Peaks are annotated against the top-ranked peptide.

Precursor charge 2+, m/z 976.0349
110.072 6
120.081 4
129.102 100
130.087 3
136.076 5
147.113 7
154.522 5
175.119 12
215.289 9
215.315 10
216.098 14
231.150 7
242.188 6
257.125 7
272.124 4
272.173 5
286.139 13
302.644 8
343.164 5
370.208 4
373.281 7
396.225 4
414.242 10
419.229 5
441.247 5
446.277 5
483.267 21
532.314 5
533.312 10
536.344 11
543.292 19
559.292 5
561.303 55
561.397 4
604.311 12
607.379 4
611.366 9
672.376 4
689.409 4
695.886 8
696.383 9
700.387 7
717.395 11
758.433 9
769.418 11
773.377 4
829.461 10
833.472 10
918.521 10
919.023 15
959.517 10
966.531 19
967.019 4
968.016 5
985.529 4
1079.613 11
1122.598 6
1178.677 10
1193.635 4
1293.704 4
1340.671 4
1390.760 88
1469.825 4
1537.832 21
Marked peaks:
175.119 → y1 +R
272.173 → y2 +P
483.267 → y4 +PN
611.366 → y5 +K
758.433 → y6 +F
829.461 → y7 +A
966.531 → y8 +H
1079.613 → y9 +I
1178.677 → y10 +V
1293.704 → y11 +D
1390.760 → y12 +P
695.886 → y12^2
1537.832 → y13 +F
769.418 → y13^2
833.472 → y14^2 +K
918.521 → y16^2 +GI
286.139 → b3 +DGI
414.242 → b4 +K
561.303 → b5 +F
773.377 → b7 +PD
985.529 → b9 +VI
1122.598 → b10 +H
1193.635 → b11 +A
396.225 → b4-H2O
543.292 → b5-H2O
533.312 → a5
967.019 → precursor-H2O^2
242.188 → internal IK
446.277 → internal GIKF
110.072 → immonium H
120.081 → immonium F
696.383 → y12^2 M+1
919.023 → y16^2 M+1
Top candidate: DGIKFPDVIHAFKPNPR - 99%
Mods: none; Calculated monoisotopic mass: 1950.0476 Da; Precursor error: +3.9 ppm; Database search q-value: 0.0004; Measured neutral mass: 1950.055 Da; Residues the ladder does not order: G2-I3, P14-N15

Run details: Taxonomy: Brachypodium distachyon. Sample conditions: material: leaf; health: healthy; extract: co-immunoprecipitation eluate, in-gel trypsin digest. The enzyme used for digestion was trypsin. MS2 spectra: HCD, acquired on Q Exactive HF.